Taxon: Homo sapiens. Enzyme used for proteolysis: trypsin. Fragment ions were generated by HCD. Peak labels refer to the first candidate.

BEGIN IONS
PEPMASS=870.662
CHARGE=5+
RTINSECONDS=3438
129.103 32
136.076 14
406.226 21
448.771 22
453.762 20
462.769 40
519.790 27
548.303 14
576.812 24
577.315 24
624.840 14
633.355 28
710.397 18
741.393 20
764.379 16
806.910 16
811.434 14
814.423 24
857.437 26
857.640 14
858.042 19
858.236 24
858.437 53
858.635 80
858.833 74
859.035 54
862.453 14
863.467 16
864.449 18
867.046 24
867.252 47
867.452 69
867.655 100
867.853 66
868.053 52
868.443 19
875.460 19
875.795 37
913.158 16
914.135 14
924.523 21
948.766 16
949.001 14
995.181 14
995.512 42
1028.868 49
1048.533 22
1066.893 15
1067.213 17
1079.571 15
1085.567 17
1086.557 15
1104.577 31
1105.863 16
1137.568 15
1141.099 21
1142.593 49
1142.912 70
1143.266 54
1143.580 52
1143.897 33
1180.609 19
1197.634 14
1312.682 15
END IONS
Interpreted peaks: 129.103 is y1-H2O, 136.076 is imm(Y), 406.226 is b7^2+, 453.762 is b8-H2O^2+, 462.769 is b8^2+, 519.790 is b9^2+, 548.303 is b10^2+, 576.812 is b11^2+, 577.315 is b11^2+ isotope, 624.840 is b12-NH3^2+, 633.355 is b12^2+, 710.397 is b6, 741.393 is b14^2+, 806.910 is b15^2+, 811.434 is b7, 814.423 is y6, 863.467 is b16^2+, 867.046 is parent-H2O^5+, 867.252 is parent-NH3^5+, 867.452 is parent-NH3^5+ isotope, 867.655 is parent-NH3^5+ 2nd isotope, 867.853 is parent-NH3^5+ 3rd isotope, 875.460 is y22^3+, 875.795 is y22^3+ isotope, 913.158 is y23^3+, 924.523 is b8, 995.181 is y25^3+, 995.512 is y25^3+ isotope, 1028.868 is y26^3+, 1079.571 is y8, 1085.567 is y28^3+, 1104.577 is y29^3+, 1141.099 is y19^2+, 1142.593 is y30^3+, 1197.634 is y20^2+, 1312.682 is y22^2+
ID: RKAPQETLNGGITDMLTELANFEKNVSQAIHKYNAYRK - 0.90
Modifications: none
Cleavages seen: 15 of 37
Taxon: Homo sapiens
Neutral mass: 4348.274 Da